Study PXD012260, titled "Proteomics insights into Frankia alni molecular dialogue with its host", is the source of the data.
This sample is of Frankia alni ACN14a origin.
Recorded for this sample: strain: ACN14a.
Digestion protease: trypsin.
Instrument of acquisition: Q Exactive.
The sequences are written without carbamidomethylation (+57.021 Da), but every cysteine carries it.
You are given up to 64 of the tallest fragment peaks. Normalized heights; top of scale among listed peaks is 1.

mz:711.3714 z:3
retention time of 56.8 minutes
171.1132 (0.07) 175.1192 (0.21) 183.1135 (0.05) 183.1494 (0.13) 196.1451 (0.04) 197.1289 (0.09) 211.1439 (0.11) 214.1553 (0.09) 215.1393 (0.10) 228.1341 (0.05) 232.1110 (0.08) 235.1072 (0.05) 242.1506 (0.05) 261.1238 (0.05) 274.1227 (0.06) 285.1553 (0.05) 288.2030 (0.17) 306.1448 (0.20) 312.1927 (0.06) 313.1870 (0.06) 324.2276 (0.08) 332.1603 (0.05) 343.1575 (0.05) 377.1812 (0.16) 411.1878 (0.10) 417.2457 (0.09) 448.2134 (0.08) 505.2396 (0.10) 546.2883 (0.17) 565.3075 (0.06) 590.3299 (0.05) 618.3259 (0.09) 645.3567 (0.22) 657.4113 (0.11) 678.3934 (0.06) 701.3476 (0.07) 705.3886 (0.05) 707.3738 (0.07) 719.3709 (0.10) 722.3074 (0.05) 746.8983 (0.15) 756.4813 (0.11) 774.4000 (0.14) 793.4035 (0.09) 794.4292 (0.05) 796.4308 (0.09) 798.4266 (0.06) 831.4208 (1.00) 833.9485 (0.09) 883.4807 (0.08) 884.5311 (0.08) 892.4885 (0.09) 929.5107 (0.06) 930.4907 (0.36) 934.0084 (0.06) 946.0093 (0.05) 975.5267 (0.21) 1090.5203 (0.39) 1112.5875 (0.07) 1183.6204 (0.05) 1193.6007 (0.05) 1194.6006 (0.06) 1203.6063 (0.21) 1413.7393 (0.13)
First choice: AAYAAGITPILCVGEVEEIR
Probability correct: 99%
Formula: C94H154N24O30S
Monoisotopic mass: 2131.0983 Da
Intensity explained: 67%
Backbone bonds with an ion: 15 of 19
From protein: Triosephosphate isomerase (tpiA, Q0RH07)
Organism: Frankia alni
Order not shown by the fragments: A1-Y3, A5-G6, P9-I10
Assignments:
- int. GI, 171.1132
- y1, 175.1192
- int. PI-CO, 183.1494
- int. IT-H2O, 197.1289
- int. PI, 211.1439
- int. IT, 215.1393
- int. AY, 235.1072
- int. AGI, 242.1506
- int. LC, 274.1227
- y2, 288.2030
- b3, 306.1448
- int. ITP, 312.1927
- int. AAGI, 313.1870
- int. PIL, 324.2276
- b4, 377.1812
- y3, 417.2457
- b6, 505.2396
- y4, 546.2883
- a7, 590.3299
- b7, 618.3259
- y5, 645.3567
- y12++, 707.3738
- b8, 719.3709
- y6, 774.4000
- y7, 831.4208
- y15-H2O++, 833.9485
- b10, 929.5107
- y8, 930.4907
- y9, 1090.5203
- y10, 1203.6063
- y12, 1413.7393